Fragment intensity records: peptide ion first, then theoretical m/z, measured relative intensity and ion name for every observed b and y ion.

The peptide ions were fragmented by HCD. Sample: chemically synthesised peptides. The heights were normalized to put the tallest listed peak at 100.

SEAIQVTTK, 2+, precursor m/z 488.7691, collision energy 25
147.113 2 y1
217.082 65 b2
248.160 3 y2
288.119 30 b3
288.671 1 y5²⁺
345.213 2 y6²⁺
349.208 9 y3
380.732 3 y7²⁺
401.203 4 b4
445.253 1 y8²⁺
448.277 11 y4
529.262 1 b5
576.335 35 y5
628.330 1 b6
689.419 29 y6
729.378 1 b7
760.456 100 y7
889.499 1 y8

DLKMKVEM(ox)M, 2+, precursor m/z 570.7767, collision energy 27
150.058 12 y1
229.118 13 b2
297.094 26 y2
357.213 7 b3
426.136 8 y3
456.721 82 y7²⁺
488.254 18 b4
496.251 22 b8²⁺
513.263 99 y8²⁺
525.205 6 y4
616.349 9 b5
653.300 23 y5
715.417 13 b6
784.340 100 y6
844.460 23 b7
912.435 51 y7
991.495 6 b8

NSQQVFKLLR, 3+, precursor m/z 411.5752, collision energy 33
144.605 1 y2²⁺
175.119 63 y1
201.147 5 y3²⁺
202.082 8 b2
265.195 11 y4²⁺
288.203 59 y2
330.141 1 b3
338.729 26 y5²⁺
388.263 10 y6²⁺
401.287 100 y3
452.292 6 y7²⁺
516.322 2 y8²⁺
529.382 37 y4
559.838 7 y9²⁺
676.450 46 y5
775.519 22 y6
903.577 11 y7

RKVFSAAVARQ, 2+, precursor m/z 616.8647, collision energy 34
147.076 47 y1
285.203 5 b2
303.178 9 y2
374.215 4 y3
380.727 10 b7²⁺
384.272 6 b3
430.261 6 b8²⁺
465.780 7 b9²⁺
473.283 3 y4
531.340 6 b4
538.814 8 y10²⁺
543.830 98 b10²⁺
544.320 100 y5
615.357 6 y6
689.409 5 b6
702.389 21 y7
760.446 22 b7
849.458 36 y8
859.515 28 b8
930.552 25 b9
948.526 41 y9
1076.621 35 y10

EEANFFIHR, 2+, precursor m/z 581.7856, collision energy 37
175.119 100 y1
259.092 11 b2
312.178 21 y2
360.203 2 y5²⁺
425.262 22 y3
572.330 39 y4
719.399 21 y5
833.442 22 y6
904.479 20 y7
1033.521 2 y8

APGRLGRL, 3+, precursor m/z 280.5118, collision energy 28
132.102 2 y1
169.097 1 b2
288.203 1 y2
307.708 2 y5²⁺
336.219 100 y6²⁺
345.224 11 y3
384.746 84 y7²⁺
458.309 11 y4

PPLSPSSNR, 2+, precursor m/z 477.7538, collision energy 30
175.119 29 y1
195.113 8 b2
280.643 9 y5²⁺
308.197 10 b3
324.159 6 y6²⁺
395.229 11 b4
429.227 100 y8²⁺
560.279 47 y5
647.311 70 y6
760.395 41 y7
857.448 76 y8

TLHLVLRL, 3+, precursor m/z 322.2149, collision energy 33
132.102 1 y1
288.203 38 y2
352.198 19 b3
375.753 38 y6²⁺
401.287 41 y3
432.295 1 y7²⁺
500.355 100 y4
613.440 93 y5
750.498 5 y6

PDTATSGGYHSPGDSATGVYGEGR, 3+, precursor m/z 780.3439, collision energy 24
175.119 5 y1
213.087 73 b2
232.140 17 y2
314.135 41 b3
385.172 42 b4
418.204 22 y4
419.706 6 y8²⁺
486.219 23 b5
494.212 30 b10²⁺
537.728 58 b11²⁺
573.251 11 b6
581.268 57 y5
586.254 7 b12²⁺
614.765 6 b13²⁺
630.273 7 b7
633.291 81 y13²⁺
672.279 45 b14²⁺
676.807 32 y14²⁺
680.336 15 y6
715.795 21 b15²⁺
737.358 57 y7
745.337 25 y15²⁺
751.313 34 b16²⁺
801.837 36 b17²⁺
830.348 22 b18²⁺
838.405 54 y8
855.379 18 y17²⁺
879.882 17 b19²⁺
883.890 49 y18²⁺
909.442 15 y9
927.406 68 y19²⁺
961.414 10 b20²⁺
977.930 100 y20²⁺
987.417 15 b10
996.474 33 y10
1013.448 48 y21²⁺
1054.446 6 b22²⁺
1063.972 69 y22²⁺
1074.449 27 b11
1121.486 48 y23²⁺
1168.523 8 y12
1265.576 47 y13
1352.608 16 y14

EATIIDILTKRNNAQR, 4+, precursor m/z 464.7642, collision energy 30
175.119 2 y1
201.087 3 b2
296.170 1 y7³⁺
302.135 1 b3
303.178 1 y2
329.853 1 y8³⁺
367.548 4 y9³⁺
374.215 1 y3
379.704 2 y6²⁺
405.242 19 y10³⁺
443.585 27 y11³⁺
443.752 4 y7²⁺
481.279 100 y12³⁺
488.258 1 y4
494.276 22 y8²⁺
518.974 16 y13³⁺
528.303 1 b5
550.818 22 y9²⁺
552.657 7 y14³⁺
576.336 1 y15³⁺
602.300 1 y5
607.360 15 y10²⁺
664.873 34 y11²⁺
721.415 21 y12²⁺
777.957 1 y13²⁺

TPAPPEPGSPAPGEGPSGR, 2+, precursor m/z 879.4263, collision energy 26
175.119 1 y1
199.108 2 b2
232.140 1 y2
270.145 2 b3
367.198 3 b4
416.225 1 y4
462.730 1 y10²⁺
464.250 1 b5
473.247 2 y5
583.283 2 y13²⁺
593.293 6 b6
659.311 1 y7
696.331 2 y15²⁺
744.857 100 y16²⁺
747.367 1 b8
756.363 4 y8
780.376 11 y17²⁺
827.401 1 y9
828.902 3 y18²⁺
834.399 2 b9
924.453 4 y10
1002.489 2 b11
1011.485 1 y11
1068.507 1 y12
1165.560 16 y13
1285.606 1 b14
1294.602 1 y14
1342.627 1 b15
1391.655 7 y15
1488.708 4 y16
1559.745 2 y17